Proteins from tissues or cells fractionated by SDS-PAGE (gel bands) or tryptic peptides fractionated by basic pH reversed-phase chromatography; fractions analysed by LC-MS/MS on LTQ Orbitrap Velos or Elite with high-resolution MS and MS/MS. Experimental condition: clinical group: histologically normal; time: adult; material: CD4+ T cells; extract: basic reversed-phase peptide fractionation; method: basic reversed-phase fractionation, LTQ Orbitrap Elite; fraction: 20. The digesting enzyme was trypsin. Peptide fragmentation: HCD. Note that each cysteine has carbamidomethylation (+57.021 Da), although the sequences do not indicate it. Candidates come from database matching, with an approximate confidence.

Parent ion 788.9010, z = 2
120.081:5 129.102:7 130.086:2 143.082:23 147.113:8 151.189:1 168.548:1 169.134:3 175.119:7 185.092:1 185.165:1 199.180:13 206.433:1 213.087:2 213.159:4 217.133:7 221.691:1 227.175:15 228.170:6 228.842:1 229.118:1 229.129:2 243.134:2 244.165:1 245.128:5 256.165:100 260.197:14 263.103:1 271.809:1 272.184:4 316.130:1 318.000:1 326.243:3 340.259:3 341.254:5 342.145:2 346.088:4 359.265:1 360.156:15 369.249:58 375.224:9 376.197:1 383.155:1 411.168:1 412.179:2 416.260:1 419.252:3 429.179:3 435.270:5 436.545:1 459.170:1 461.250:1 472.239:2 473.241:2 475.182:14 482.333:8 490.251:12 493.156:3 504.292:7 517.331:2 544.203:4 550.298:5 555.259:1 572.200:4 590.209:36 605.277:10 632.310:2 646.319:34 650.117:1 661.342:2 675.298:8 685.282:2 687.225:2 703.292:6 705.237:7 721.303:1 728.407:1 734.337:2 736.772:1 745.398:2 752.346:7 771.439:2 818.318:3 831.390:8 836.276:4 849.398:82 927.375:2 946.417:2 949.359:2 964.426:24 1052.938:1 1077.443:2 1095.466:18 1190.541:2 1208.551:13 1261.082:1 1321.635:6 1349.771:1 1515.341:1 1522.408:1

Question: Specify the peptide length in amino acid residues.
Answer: Residues: 13.

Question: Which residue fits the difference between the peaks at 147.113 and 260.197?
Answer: Between the peaks lies a gap of 113.084, matching leucine or isoleucine (L/I), for which the residue mass is 113.084.

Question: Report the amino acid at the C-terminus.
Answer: Lysine, written K.

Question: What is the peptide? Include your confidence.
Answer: (+43.01)-VIILMDPFDDDLK (secure, 99%)

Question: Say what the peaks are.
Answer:
147.113 → y1
260.197 → y2
375.224 → y3
490.251 → y4
605.277 → y5
752.346 → y6
849.398 → y7
964.426 → y8
1095.466 → y9
1208.551 → y10
1321.635 → y11
143.082 → b1
256.165 → b2
369.249 → b3
482.333 → b4
728.407 → b6
129.102 → y1-H2O
130.086 → y1-NH3
472.239 → y4-H2O
734.337 → y6-H2O
831.390 → y7-H2O
946.417 → y8-H2O
1190.541 → y10-H2O
228.170 → a2
341.254 → a3
185.092 → internal-DP-CO
199.180 → internal-II-CO
213.087 → internal-DP
217.133 → internal-PF-CO
227.175 → internal-II
229.118 → internal-DL
245.128 → internal-PF
263.103 → internal-FD
340.259 → internal-IIL
346.088 → internal-DDD
360.156 → internal-LMD
459.170 → internal-DDDL
473.241 → internal-ILMD
475.182 → internal-DPFD
493.156 → internal-FDDD
590.209 → internal-PFDDD
703.292 → internal-PFDDDL
120.081 → imm F

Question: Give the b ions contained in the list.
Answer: b1, b2, b3, b4 and b6.